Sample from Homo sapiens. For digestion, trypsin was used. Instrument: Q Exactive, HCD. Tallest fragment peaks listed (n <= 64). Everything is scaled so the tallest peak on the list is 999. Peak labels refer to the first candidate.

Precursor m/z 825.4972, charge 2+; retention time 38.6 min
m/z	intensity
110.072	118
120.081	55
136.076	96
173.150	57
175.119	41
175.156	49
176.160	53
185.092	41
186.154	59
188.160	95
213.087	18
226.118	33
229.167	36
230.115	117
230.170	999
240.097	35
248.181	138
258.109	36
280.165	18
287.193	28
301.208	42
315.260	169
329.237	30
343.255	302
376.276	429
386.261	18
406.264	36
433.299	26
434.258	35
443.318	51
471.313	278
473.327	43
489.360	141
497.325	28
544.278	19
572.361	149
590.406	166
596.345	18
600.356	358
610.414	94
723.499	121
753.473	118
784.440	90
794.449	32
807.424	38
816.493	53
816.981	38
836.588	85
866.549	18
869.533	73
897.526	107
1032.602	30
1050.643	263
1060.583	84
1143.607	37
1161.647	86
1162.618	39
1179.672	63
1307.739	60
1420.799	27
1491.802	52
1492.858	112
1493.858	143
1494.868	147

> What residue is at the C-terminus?
Lysine (K)

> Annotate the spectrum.
y1+ 376.28 | y2+ 489.36 | y3+ 590.41 | y4+ 753.47 | y5+ 866.55 | y7+ 1050.64 | y8+ 1179.67 | y9+ 1307.74 | b1+ 343.26 | b2+ 471.31 | b3+ 600.36 | b5+ 784.44 | b6+ 897.53 | b7+ 1060.58 | b8+ 1161.65 | a1+ 315.26 | a2+ 443.32 | a3+ 572.36 | a6+ 869.53 | p-H2O++ 816.49 | p-NH3++ 816.98 | internal PS 185.09 | internal QE-CO 230.12 | internal QE-H2O 240.10 | internal QE 258.11 | Imm-Y 136.08 | whole tag 230.17

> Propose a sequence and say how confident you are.
[TMT6plex]-LQEPSLYTIK[TMT6plex] 99%

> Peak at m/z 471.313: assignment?
Peak m/z 471.313 -> b2+: the first 2 residues (LQ), charge 1+.

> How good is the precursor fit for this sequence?
Compared with the calculated m/z (825.4976), the error amounts to -0.4 ppm.

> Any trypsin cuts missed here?
None present.